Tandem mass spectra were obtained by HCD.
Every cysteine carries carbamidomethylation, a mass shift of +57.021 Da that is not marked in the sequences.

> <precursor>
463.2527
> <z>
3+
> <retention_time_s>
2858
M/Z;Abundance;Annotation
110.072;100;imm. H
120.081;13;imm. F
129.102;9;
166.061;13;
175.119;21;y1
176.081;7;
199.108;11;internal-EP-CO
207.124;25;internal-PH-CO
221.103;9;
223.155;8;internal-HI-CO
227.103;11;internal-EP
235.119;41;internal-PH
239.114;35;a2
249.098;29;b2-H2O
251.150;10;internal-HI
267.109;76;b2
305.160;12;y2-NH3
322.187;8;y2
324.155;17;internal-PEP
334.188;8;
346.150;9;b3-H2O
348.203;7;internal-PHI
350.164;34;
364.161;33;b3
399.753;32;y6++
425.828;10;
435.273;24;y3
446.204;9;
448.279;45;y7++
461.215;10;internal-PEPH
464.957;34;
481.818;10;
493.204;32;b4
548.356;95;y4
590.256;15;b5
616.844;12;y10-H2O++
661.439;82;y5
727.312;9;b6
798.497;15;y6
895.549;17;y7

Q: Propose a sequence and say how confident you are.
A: HEPEPHILLFR, confident, 99%

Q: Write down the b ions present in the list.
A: b2, b3, b4, b5 and b6.

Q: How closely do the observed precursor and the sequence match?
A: The expected m/z is 463.2542, making the error -3.3 ppm.